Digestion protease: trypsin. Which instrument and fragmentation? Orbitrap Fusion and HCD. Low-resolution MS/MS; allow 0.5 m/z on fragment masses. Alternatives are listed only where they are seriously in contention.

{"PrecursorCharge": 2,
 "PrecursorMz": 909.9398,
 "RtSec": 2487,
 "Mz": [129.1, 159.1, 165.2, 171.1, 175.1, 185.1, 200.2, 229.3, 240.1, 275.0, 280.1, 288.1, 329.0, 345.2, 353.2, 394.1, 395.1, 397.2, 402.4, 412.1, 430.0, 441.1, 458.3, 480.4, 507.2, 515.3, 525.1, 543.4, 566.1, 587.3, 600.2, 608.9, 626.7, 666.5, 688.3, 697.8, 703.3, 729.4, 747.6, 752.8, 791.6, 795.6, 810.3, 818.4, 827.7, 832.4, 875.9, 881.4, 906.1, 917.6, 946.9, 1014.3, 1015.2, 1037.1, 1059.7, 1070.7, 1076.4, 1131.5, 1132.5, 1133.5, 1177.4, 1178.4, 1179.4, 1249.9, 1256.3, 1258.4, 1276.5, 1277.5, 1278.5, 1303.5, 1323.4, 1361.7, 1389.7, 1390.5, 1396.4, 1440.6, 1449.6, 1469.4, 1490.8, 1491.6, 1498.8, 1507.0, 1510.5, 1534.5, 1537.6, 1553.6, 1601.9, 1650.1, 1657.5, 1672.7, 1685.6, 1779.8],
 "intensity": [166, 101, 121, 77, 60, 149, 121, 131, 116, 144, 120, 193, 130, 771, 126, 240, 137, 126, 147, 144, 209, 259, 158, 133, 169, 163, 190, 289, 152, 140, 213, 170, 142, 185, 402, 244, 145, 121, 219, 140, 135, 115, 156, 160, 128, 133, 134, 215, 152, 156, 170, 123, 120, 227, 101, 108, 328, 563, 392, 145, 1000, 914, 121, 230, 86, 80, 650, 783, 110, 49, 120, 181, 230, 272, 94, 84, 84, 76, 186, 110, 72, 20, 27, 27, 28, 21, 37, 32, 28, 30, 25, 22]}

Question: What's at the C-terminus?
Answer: Arginine (R).

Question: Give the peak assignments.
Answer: 175.1 [y1 +R] | 703.3 [y6] | 818.4 [y7 +D] | 1076.4 [y9 +EE] | 1177.4 [y10 +T] | 1276.5 [y11 +V] | 1389.7 [y12 +L] | 1490.8 [y13 +T] | 329.0 [b3 +EAQ] | 430.0 [b4 +T] | 543.4 [b5 +L] | 1258.4 [y11-H2O] | 1601.9 [y14-NH3] | 1672.7 [y15-NH3] | 412.1 [b4-H2O] | 525.1 [b5-H2O] | 515.3 [a5] | 1178.4 [y10 isotope]

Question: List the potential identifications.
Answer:
  EAQTLVTEEDEAQVTR [0.99]

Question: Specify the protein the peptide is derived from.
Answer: DnaJ homolog subfamily C member 17 (dnajc17.S, A0A8J1LKG3), residues 109 to 124.

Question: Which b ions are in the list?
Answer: b3, b4 and b5.

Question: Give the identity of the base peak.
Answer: The peak at m/z 1177.4 is the ion y10, which here means the last 10 residues (TEEDEAQVTR), charge 1+.

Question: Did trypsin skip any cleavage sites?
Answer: Zero missed sites.